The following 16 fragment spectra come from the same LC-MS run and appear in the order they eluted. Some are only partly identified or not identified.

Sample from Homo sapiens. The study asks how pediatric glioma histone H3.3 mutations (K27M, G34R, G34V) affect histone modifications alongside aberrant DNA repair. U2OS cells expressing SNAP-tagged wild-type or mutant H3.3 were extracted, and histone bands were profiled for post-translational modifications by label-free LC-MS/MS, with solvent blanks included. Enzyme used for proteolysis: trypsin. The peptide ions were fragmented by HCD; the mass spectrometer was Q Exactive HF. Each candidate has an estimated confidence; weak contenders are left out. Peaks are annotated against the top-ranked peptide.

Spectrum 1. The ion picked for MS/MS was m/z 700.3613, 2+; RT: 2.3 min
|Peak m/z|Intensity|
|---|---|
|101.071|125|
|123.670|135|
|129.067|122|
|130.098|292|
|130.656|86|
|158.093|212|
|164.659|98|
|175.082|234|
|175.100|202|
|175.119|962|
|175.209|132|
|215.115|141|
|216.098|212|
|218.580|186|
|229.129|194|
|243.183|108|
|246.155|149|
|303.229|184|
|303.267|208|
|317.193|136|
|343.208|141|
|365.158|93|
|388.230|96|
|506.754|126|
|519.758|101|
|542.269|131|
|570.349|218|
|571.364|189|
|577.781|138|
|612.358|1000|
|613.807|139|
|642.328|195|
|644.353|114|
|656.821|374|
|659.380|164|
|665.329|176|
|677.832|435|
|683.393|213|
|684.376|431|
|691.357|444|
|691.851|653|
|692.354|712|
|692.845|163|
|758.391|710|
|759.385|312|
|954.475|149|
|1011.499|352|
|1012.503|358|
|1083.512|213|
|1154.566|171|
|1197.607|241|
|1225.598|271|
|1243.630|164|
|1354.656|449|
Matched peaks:
175.12,y1
246.16,y2
317.19,y3
388.23,y4
644.35,y7
758.39,y9
129.07,b2
216.10,b3
642.33,b7
1012.50,b12
506.75,b12^2
1083.51,b13
542.27,b13^2
1154.57,b14
577.78,b14^2
1225.60,b15
158.09,y1-NH3
229.13,y2-NH3
101.07,a2
1197.61,a15
691.36,prec-H2O^2
691.85,prec-NH3^2
692.35,prec-NH3^2 M+1
Peptide matches:
1. AGSQGGR[Dimethyl]GGGAQAAAR (about even)

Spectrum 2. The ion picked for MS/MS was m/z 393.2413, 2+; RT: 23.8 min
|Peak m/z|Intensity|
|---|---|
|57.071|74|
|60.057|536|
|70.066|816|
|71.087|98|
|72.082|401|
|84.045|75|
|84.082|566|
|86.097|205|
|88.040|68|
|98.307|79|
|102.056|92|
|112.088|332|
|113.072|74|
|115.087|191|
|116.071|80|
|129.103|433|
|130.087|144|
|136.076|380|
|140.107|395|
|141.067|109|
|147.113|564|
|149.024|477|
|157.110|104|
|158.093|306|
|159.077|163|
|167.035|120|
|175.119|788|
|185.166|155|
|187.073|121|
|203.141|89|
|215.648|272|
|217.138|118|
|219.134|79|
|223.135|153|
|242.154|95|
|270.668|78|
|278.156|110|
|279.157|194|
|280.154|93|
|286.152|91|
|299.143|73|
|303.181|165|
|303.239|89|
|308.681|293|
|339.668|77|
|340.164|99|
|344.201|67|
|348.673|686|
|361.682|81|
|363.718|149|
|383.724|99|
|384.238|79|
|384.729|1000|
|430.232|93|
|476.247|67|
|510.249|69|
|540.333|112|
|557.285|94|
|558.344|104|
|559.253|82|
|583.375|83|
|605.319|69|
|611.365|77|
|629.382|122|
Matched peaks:
175.12,y1
303.18,y3
558.34,y5
629.38,y6
242.15,b4^2
540.33,b5
270.67,b5^2
611.37,b6
157.11,y1-H2O
158.09,y1-NH3
286.15,y3-NH3
583.38,a6
384.24,prec-H2O^2
384.73,prec-NH3^2
112.09,immonium R-NH3
Peptide matches:
1. RAAK[Propionyl]GAR (highly likely)
Share of listed intensity explained: 27%
Taxon: Homo sapiens

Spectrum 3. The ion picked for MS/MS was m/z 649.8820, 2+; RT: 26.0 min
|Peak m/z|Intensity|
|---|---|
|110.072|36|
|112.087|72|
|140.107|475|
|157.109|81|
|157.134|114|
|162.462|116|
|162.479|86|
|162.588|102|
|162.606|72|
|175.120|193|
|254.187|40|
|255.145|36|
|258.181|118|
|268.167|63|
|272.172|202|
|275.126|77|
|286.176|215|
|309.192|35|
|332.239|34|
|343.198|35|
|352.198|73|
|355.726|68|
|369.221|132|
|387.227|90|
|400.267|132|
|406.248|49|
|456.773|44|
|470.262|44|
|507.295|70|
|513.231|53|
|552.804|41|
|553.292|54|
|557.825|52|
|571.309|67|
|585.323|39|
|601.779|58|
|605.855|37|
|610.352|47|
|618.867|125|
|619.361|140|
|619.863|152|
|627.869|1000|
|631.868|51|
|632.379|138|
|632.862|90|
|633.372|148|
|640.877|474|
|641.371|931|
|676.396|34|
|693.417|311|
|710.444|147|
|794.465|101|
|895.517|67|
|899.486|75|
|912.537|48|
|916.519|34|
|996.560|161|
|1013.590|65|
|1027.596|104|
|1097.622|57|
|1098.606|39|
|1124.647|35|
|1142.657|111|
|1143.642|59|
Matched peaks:
175.12,y1
272.17,y2
400.27,y3
710.44,y6
355.73,y6^2
406.25,y7^2
912.54,y8
456.77,y8^2
1013.59,y9
507.30,y9^2
557.83,y10^2
286.18,b2
387.23,b3
899.49,b8
1027.60,b9
1124.65,b10
157.11,y1-H2O
255.15,y2-NH3
693.42,y6-NH3
794.47,y7-NH3
895.52,y8-NH3
996.56,y9-NH3
1097.62,y10-NH3
268.17,b2-H2O
470.26,b4-H2O
571.31,b5-H2O
157.13,a1
258.18,a2
640.88,prec-H2O^2
641.37,prec-NH3^2
112.09,immonium R-NH3
Peptide matches:
1. K[Propionyl]TTTTPGRKPR (more likely than not)
2. [Propionyl]-KTTTTPGRKPR (less likely)
Too few site-determining ions to place the modification firmly.
Taxon: Homo sapiens

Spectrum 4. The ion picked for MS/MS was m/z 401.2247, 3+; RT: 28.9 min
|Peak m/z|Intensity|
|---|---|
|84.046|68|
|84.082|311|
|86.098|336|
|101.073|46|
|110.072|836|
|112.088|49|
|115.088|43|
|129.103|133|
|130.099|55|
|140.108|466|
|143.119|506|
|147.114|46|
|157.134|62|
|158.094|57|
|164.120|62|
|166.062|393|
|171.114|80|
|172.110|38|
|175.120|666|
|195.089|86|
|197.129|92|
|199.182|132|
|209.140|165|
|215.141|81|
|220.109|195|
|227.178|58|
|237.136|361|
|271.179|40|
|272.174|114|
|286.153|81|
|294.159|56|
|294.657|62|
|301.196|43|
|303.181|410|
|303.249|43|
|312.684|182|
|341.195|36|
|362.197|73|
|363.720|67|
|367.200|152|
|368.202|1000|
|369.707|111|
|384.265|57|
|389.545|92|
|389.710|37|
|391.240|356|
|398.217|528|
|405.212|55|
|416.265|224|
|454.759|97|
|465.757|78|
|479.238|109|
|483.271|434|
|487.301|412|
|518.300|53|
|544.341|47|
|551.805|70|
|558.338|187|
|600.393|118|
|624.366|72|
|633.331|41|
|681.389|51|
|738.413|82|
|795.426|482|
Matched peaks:
175.12,y1
303.18,y2
487.30,y3
624.37,y4
312.68,y4^2
681.39,y5
341.20,y5^2
738.41,y6
369.71,y6^2
795.43,y7
398.22,y7^2
454.76,y8^2
483.27,y9^2
551.81,y10^2
368.20,y10^3
237.14,b2
294.16,b3
158.09,y1-NH3
286.15,y2-NH3
389.71,y7-NH3^2
209.14,a2
143.12,int. GI-CO
171.11,int. GI
195.09,int. HG
84.05,immonium Q-NH3
86.10,immonium L/I
101.07,immonium Q
110.07,immonium H
112.09,immonium R-NH3
Peptide matches:
1. VHGIGGGHK[Propionyl]QR (highly likely)
Share of listed intensity explained: 64%
Taxon: Homo sapiens

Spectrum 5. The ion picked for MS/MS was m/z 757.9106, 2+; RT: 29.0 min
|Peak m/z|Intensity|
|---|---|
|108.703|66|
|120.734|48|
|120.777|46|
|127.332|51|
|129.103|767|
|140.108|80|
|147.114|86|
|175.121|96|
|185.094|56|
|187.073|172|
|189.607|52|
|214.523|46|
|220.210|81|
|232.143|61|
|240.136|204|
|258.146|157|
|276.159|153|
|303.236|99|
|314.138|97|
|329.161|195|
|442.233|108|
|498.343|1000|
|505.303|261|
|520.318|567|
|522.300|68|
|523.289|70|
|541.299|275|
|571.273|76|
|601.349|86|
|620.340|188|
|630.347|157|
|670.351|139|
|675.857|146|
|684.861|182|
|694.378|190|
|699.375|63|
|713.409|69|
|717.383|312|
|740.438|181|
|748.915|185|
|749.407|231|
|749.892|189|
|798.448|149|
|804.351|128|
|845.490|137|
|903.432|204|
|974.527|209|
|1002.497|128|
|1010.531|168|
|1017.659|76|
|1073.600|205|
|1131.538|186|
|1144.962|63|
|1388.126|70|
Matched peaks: none made
Peptide matches: no reliable match

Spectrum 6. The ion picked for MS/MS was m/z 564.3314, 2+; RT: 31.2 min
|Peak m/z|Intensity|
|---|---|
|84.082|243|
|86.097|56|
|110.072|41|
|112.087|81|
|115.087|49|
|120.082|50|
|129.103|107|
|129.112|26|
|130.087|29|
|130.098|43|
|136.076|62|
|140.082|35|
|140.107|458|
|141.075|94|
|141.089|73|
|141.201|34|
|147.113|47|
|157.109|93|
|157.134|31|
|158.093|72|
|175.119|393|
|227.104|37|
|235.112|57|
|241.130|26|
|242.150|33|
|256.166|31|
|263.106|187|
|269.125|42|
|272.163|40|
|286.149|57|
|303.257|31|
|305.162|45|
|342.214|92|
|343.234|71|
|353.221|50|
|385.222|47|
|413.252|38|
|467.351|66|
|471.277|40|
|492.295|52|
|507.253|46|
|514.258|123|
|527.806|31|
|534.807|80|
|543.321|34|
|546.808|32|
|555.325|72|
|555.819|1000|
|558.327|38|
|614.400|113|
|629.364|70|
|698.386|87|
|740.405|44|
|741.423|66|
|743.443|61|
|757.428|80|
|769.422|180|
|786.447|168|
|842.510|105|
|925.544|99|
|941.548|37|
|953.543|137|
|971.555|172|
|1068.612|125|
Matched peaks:
175.12,y1
743.44,y6
971.56,y8
385.22,b3
698.39,b5
769.42,b6
953.54,b8
157.11,y1-H2O
158.09,y1-NH3
342.21,y3-NH3
413.25,y4-NH3
129.11,a1
741.42,a6
925.54,a8
555.33,prec-H2O^2
555.82,prec-NH3^2
256.17,int. ALA
86.10,immonium L/I
112.09,immonium R-NH3
Peptide matches:
1. RVEK[Propionyl]EALAR (more likely than not)
2. REVK[Propionyl]EALAR (less likely)
Two adjacent residues could be the other way round.

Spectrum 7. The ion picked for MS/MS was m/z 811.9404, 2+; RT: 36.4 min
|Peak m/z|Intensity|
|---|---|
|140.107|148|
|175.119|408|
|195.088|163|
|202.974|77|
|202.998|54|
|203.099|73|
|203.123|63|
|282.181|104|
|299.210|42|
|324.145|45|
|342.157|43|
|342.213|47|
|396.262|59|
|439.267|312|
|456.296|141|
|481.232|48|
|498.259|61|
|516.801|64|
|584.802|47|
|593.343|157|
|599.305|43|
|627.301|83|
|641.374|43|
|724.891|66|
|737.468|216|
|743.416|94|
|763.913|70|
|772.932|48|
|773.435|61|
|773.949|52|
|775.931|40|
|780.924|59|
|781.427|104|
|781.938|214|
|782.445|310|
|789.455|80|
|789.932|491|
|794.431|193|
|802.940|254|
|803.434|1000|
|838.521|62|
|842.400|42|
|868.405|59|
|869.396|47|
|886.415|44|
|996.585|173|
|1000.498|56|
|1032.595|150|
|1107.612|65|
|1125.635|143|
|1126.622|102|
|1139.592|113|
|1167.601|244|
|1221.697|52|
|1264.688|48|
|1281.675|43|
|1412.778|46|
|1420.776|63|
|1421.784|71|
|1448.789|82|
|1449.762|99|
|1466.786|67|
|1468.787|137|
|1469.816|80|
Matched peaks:
175.12,y1
456.30,y3
737.47,y5
838.52,y6
996.59,y8
1125.64,y9
641.37,y10^2
743.42,y12^2
195.09,b2
342.16,b3
498.26,b4
627.30,b5
886.42,b8
1167.60,b10
1448.79,b12
724.89,b12^2
342.21,y2-NH3
439.27,y3-NH3
1107.61,y9-H2O
1264.69,y10-NH3
1468.79,y12-NH3
324.15,b3-H2O
481.23,b4-NH3
868.41,b8-H2O
869.40,b8-NH3
599.31,a5
1420.78,a12
802.94,prec-H2O^2
803.43,prec-NH3^2
282.18,int. PK[Propionyl]
1421.78,a12 M+1
Peptide matches:
1. HGFREGTTPK[Propionyl]PK[Propionyl]R (highly likely)
Share of listed intensity explained: 57%
Taxon: Homo sapiens

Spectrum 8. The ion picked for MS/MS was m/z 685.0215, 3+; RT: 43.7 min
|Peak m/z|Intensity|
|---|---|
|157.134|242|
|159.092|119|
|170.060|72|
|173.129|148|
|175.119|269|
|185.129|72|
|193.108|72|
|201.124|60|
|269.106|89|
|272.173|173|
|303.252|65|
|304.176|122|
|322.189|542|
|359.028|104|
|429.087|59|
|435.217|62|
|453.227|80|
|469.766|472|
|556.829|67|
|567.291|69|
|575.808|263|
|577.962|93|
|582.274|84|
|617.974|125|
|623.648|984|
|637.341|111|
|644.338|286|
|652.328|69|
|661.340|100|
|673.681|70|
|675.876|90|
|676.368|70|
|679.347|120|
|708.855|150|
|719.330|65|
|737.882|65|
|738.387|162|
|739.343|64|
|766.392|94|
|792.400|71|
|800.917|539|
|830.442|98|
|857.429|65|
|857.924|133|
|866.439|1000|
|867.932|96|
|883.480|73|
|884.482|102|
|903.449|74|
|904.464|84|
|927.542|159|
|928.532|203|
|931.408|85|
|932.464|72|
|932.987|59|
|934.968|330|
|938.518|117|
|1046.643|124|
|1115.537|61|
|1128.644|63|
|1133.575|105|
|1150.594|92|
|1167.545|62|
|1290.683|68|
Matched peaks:
175.12,y1
272.17,y2
938.52,y6
469.77,y6^2
1150.59,y8
575.81,y8^2
644.34,y9^2
708.86,y10^2
800.92,y11^2
866.44,y12^2
577.96,y12^3
934.97,y13^2
623.65,y13^3
661.34,y14^3
185.13,b2
322.19,b3
453.23,b4
637.34,b5
766.39,b6
903.45,b7
1115.54,b9
1133.58,y8-NH3
567.29,y8-NH3^2
792.40,y11-NH3^2
857.43,y12-H2O^2
857.92,y12-NH3^2
304.18,b3-H2O
435.22,b4-H2O
157.13,a2
679.35,prec-NH3^3
269.11,int. HM
582.27,int. HMK[Propionyl]E
Peptide matches:
1. ALHMK[Propionyl]EHPDYK[Propionyl]YRPR (highly likely)
Share of listed intensity explained: 71%

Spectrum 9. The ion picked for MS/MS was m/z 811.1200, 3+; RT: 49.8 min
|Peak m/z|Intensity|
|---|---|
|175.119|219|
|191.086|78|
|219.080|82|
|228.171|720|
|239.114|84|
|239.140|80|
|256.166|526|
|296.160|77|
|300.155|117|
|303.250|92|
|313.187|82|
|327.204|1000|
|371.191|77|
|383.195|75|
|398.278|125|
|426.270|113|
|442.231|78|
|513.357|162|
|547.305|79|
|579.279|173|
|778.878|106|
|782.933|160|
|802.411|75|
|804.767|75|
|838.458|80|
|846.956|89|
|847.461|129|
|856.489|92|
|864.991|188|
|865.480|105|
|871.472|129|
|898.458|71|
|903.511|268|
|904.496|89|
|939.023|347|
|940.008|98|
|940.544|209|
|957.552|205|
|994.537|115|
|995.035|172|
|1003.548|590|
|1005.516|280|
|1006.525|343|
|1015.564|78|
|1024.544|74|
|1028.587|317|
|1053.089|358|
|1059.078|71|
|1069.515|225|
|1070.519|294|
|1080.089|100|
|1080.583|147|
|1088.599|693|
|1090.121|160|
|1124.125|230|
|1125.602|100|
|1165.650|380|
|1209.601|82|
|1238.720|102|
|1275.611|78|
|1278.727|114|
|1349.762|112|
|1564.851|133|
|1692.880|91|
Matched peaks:
513.36,y4
856.49,y7
957.55,y8
1028.59,y9
1165.65,y10
1278.73,y11
1349.76,y12
1564.85,y14
782.93,y14^2
1692.88,y15
846.96,y15^2
903.51,y16^2
939.02,y17^2
1003.55,y18^2
1053.09,y19^2
1088.60,y20^2
1124.13,y21^2
256.17,b2
327.20,b3
426.27,b4
838.46,y15-NH3^2
994.54,y18-H2O^2
995.04,y18-NH3^2
1080.09,y20-NH3^2
239.14,b2-NH3
228.17,a2
398.28,a4
300.16,int. AVE
313.19,int. ALQ
371.19,int. AAVE
442.23,int. EALQ
847.46,y15^2 M+1
1080.58,y20-NH3^2 M+1
Peptide matches:
1. K[Propionyl]AAVEALQSQALHATSQQPLRK (highly likely)
Share of listed intensity explained: 67%
Taxon: Homo sapiens

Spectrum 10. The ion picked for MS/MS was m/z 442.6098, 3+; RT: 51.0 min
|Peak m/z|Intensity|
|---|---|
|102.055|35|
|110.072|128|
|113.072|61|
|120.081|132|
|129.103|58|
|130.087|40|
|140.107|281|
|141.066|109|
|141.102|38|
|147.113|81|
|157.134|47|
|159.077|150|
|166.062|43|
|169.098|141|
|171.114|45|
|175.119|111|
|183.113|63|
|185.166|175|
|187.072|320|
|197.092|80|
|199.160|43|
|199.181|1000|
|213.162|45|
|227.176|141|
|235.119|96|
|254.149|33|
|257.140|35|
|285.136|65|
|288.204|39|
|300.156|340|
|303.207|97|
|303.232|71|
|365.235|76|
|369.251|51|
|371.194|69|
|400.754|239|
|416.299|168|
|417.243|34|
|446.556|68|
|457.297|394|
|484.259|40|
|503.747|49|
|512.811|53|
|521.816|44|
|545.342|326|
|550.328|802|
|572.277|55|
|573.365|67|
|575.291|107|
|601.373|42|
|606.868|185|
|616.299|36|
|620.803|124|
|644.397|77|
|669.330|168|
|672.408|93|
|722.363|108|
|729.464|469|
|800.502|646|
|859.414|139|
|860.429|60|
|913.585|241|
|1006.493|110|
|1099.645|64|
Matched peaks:
147.11,y1
416.30,y3
545.34,y4
729.46,y5
365.24,y5^2
800.50,y6
400.75,y6^2
913.59,y7
457.30,y7^2
521.82,y8^2
1099.65,y9
550.33,y9^2
606.87,y10^2
227.18,b2
129.10,y1-H2O
130.09,y1-NH3
512.81,y8-H2O^2
199.18,a2
159.08,int. GE-CO
171.11,int. IG
187.07,int. GE
300.16,int. IGE
369.25,int. LAK[Propionyl]
371.19,int. GELA
102.06,immonium E
Peptide matches:
1. LIGELAK[Propionyl]EIRK (highly likely)
Share of listed intensity explained: 65%
Taxon: Homo sapiens

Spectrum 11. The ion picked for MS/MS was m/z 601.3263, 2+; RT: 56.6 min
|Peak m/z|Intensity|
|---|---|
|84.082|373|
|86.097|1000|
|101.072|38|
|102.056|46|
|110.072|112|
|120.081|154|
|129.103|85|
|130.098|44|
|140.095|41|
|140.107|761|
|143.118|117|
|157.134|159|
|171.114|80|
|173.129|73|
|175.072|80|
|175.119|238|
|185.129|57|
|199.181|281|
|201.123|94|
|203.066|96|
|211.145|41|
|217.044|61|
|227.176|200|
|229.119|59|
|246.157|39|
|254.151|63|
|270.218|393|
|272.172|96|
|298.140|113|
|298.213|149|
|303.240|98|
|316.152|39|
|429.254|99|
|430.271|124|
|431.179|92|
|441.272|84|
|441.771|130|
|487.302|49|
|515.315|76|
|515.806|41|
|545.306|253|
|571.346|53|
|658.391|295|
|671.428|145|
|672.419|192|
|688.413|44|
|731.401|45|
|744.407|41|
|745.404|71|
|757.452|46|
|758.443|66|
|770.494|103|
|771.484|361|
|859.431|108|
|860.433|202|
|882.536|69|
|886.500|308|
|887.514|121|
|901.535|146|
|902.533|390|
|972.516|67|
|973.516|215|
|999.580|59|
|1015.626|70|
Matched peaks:
175.12,y1
246.16,y2
545.31,y4
658.39,y5
886.50,y7
999.58,y8
203.07,b2
316.15,b3
431.18,b4
298.14,b3-H2O
175.07,a2
86.10,immonium L/I
Peptide matches:
1. DSLDLLDK[Propionyl]AR (highly likely)
Share of listed intensity explained: 28%
Taxon: Homo sapiens

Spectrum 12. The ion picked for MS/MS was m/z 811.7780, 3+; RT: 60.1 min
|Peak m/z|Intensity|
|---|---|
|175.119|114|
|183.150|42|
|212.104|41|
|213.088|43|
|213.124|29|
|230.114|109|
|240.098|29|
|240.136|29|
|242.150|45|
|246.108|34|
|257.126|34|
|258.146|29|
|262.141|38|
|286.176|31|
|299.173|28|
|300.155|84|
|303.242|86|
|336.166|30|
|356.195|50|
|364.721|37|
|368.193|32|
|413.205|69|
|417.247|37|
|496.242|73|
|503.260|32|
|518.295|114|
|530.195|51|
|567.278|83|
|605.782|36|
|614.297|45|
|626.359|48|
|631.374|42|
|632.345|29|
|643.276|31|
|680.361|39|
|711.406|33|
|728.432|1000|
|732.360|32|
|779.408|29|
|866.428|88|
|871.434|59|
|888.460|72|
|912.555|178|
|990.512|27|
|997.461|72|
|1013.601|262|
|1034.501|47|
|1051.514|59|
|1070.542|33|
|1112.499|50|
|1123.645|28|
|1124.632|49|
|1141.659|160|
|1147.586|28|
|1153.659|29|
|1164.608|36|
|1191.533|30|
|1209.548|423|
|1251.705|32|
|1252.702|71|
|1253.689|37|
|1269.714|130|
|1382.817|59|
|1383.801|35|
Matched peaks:
175.12,y1
417.25,y3
518.30,y4
631.37,y5
728.43,y6
364.72,y6^2
912.56,y7
1013.60,y8
1141.66,y9
1269.71,y10
1382.82,y11
258.15,b3
888.46,b8
1051.51,b9
1164.61,b10
711.41,y6-NH3
1123.65,y9-H2O
1124.63,y9-NH3
1251.71,y10-H2O
1252.70,y10-NH3
626.36,y10-H2O^2
240.14,b3-H2O
368.19,b4-H2O
871.43,b8-NH3
1034.50,b9-NH3
1147.59,b10-NH3
212.10,int. TQ-H2O
230.11,int. TQ
242.15,int. IQ
257.13,int. QQ
286.18,int. TK[Propionyl]
299.17,int. NK[Propionyl]
356.20,int. GNK[Propionyl]
503.26,int. FGNK[Propionyl]
Peptide matches:
1. GVTQFGNK[Propionyl]YIQQTK[Propionyl]PLTLER (highly likely)
Share of listed intensity explained: 64%
Taxon: Homo sapiens

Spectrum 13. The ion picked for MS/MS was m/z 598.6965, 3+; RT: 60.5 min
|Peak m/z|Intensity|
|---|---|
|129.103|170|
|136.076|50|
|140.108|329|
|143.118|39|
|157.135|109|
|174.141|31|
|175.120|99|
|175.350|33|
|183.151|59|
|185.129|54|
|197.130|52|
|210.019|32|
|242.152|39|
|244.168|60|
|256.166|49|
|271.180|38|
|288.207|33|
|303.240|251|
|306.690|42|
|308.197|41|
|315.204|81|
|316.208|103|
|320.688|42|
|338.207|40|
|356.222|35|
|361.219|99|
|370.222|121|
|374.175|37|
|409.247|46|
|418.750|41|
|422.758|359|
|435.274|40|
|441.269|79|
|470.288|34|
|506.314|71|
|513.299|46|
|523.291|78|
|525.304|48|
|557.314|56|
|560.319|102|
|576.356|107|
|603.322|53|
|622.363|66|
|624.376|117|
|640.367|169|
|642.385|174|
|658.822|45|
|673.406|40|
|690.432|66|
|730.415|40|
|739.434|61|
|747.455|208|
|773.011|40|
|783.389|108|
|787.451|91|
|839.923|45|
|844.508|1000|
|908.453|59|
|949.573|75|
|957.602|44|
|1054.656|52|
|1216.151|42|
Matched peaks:
175.12,y1
288.21,y2
435.27,y3
506.31,y4
690.43,y5
747.46,y6
844.51,y7
422.76,y7^2
957.60,y8
1054.66,y9
576.36,y10^2
642.39,b6
739.43,b7
370.22,b7^2
418.75,b8^2
949.57,b9
271.18,y2-NH3
673.41,y5-NH3
525.30,b5-H2O
624.38,b6-H2O
361.22,b7-H2O^2
197.13,int. VP
242.15,int. GK[Propionyl]
256.17,int. K[Propionyl]A
308.20,int. PPL
315.20,int. SKV
557.31,int. PGK[Propionyl]AF
Peptide matches:
1. ESKVVVPPLPGK[Propionyl]AFLR picked at isotope +1 (highly likely)
Share of listed intensity explained: 55%
Taxon: Homo sapiens

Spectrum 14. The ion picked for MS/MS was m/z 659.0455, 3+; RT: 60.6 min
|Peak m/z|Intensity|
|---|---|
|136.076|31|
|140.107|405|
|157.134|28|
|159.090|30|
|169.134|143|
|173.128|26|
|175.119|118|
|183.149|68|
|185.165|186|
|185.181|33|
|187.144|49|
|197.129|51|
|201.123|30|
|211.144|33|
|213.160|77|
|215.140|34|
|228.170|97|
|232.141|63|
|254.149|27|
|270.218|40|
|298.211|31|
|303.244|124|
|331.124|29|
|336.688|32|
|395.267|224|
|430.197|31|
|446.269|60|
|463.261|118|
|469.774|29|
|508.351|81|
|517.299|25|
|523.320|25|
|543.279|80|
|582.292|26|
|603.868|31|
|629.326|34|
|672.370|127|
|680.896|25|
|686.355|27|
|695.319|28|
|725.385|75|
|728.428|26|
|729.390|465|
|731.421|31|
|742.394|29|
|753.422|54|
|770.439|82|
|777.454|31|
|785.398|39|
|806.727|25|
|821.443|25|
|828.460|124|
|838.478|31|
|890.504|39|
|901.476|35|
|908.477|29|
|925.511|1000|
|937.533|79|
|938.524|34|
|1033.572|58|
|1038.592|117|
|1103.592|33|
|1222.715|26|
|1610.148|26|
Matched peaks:
175.12,y1
232.14,y2
446.27,y4
672.37,y6
336.69,y6^2
729.39,y7
828.46,y8
925.51,y9
463.26,y9^2
1038.59,y10
1222.72,y11
938.52,y18^2
213.16,b2
543.28,b6
753.42,b8
937.53,b9
908.48,y9-NH3
517.30,b10-NH3^2
185.17,a2
169.13,int. PV-CO
183.15,int. PI-CO
187.14,int. TL-CO
197.13,int. PV
211.14,int. PI
215.14,int. TL
254.15,int. PVG
270.22,int. IK[Propionyl]-CO
298.21,int. IK[Propionyl]
331.12,int. DSGA
395.27,int. PIK[Propionyl]
508.35,int. PIK[Propionyl]I
Peptide matches:
1. VLDSGAPIK[Propionyl]IPVGPETLGR (highly likely)
Share of listed intensity explained: 69%
Taxon: Homo sapiens

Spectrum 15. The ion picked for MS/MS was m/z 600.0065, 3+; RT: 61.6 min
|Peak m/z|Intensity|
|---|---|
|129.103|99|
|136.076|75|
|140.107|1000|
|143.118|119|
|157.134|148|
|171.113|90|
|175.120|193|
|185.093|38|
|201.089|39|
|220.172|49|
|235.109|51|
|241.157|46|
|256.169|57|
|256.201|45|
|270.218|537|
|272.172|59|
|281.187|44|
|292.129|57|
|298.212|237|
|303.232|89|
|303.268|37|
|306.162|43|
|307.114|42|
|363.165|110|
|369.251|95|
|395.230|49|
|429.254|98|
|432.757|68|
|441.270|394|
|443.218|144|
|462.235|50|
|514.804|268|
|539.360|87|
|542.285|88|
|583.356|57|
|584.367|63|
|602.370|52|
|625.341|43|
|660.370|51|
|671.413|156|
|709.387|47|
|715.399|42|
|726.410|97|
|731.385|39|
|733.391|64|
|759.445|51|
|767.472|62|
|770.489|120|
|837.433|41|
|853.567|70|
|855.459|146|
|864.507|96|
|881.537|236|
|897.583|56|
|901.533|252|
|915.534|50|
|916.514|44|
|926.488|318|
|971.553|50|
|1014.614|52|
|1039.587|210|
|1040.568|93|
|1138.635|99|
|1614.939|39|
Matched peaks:
175.12,y1
306.16,y2
443.22,y3
542.29,y4
726.41,y5
855.46,y6
926.49,y7
1039.59,y8
1138.64,y9
715.40,y11^2
298.21,b2
369.25,b3
660.37,b5
759.45,b6
709.39,y5-NH3
837.43,y6-H2O
625.34,y10-NH3^2
281.19,b2-NH3
157.13,a1
270.22,a2
363.17,int. AYQ
462.24,int. AYQV
136.08,immonium Y
Peptide matches:
1. K[Propionyl]LAYQVLAEK[Propionyl]VHMR (highly likely)
Share of listed intensity explained: 39%
Taxon: Homo sapiens

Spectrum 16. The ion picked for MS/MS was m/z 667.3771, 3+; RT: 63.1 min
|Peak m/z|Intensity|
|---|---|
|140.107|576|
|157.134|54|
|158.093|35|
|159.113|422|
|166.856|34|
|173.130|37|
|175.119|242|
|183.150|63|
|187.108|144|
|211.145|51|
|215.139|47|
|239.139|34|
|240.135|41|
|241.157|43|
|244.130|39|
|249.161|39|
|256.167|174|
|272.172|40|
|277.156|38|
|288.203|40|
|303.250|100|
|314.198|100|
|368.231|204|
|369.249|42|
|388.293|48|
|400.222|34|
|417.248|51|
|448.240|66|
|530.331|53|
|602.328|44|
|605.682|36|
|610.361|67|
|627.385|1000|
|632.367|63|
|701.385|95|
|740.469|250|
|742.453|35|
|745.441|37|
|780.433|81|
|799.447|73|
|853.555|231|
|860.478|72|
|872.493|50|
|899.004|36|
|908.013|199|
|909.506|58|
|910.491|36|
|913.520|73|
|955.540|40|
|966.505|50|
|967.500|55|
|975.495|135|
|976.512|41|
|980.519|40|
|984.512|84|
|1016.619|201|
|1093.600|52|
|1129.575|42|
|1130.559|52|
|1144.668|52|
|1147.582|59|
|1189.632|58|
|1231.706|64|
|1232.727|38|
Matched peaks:
175.12,y1
417.25,y3
530.33,y4
627.39,y5
314.20,y5^2
740.47,y6
853.56,y7
1016.62,y8
1144.67,y10
1231.71,y11
256.17,b2
984.51,b10
1147.58,b11
913.52,b17^2
158.09,y1-NH3
400.22,y3-NH3
610.36,y5-NH3
239.14,b2-NH3
448.24,b9-H2O^2
966.51,b10-H2O
967.50,b10-NH3
1129.58,b11-H2O
1130.56,b11-NH3
183.15,int. IP-CO
211.15,int. IP
249.16,int. YL-CO
277.16,int. YL
Peptide matches:
1. AK[Propionyl]NGTGK[Propionyl]SGAYLIPLLER (highly likely)
Share of listed intensity explained: 50%
Taxon: Homo sapiens